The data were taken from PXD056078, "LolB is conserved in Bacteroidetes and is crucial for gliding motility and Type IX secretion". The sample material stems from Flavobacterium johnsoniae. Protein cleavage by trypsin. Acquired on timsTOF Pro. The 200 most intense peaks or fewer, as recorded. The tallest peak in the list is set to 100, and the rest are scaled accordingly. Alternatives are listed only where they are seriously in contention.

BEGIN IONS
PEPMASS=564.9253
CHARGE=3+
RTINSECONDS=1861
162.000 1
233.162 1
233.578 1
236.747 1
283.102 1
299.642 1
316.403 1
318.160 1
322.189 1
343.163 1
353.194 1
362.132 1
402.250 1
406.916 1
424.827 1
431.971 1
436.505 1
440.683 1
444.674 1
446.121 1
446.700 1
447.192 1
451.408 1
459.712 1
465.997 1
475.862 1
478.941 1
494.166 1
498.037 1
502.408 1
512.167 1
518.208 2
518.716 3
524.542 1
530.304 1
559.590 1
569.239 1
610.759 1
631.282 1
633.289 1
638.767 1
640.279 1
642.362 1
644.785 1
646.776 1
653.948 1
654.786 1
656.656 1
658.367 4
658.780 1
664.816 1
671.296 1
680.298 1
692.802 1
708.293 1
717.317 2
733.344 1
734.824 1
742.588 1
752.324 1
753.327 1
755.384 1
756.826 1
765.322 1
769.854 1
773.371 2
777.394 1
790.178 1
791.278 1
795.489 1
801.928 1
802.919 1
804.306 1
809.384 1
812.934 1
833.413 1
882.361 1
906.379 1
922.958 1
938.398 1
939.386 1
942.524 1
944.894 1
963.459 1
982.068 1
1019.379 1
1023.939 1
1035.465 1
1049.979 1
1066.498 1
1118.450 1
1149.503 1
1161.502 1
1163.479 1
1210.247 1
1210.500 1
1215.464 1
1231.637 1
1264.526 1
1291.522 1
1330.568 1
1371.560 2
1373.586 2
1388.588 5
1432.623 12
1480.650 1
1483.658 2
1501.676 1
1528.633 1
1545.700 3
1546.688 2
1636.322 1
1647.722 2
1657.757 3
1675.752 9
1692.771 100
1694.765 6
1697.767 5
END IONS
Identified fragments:
233.162  a2
402.250  y3
440.683  y7-H2O++
530.304  y4
631.282  y10++
658.367  y5
708.293  y12-NH3++
777.394  b7-H2O
1163.479  b10
1291.522  b11
1432.623  y12
1545.700  y13
1692.771  parent
Matches:
1. FLGNTVYSDQQLNR plus a calcium ion in place of two protons (+37.947 Da), site not determined [0.40]
2. something unlisted [0.60]